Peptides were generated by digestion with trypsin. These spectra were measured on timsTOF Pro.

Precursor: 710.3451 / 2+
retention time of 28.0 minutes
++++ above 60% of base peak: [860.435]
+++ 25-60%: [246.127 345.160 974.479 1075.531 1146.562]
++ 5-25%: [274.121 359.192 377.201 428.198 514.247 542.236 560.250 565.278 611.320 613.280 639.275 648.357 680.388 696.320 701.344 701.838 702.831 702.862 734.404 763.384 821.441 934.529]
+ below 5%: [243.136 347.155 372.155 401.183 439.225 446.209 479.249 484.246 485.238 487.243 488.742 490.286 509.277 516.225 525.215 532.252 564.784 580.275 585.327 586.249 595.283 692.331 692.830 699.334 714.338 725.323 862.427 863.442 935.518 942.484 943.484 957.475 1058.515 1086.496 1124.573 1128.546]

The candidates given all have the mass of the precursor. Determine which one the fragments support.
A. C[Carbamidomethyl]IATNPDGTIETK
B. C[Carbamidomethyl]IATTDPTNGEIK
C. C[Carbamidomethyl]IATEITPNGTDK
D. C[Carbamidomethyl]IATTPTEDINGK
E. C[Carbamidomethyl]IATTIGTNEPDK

Answer: A
Counting the matched b and y ions gives 12 for A, 6 for B, 6 for C, 6 for D and 7 for E.

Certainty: 99%
Identified fragments: y8 at 860.435; a2 at 246.127; y11 at 1146.562; y9 at 974.479; b3 at 345.160; y10 at 1075.531; y6 at 648.357; b2 at 274.121; b5 at 560.250; precursor-H2O^2+ at 701.344; b4-H2O at 428.198; b5-H2O at 542.236; internal-PDGTIE at 613.280; y3-H2O at 359.192; y7 at 763.384; y3 at 377.201; y11-NH3^2+ at 565.278; b4 at 446.209; internal-IE at 243.136; y4 at 490.286; a5 at 532.252; y11-H2O^2+ at 564.784; y11-H2O at 1128.546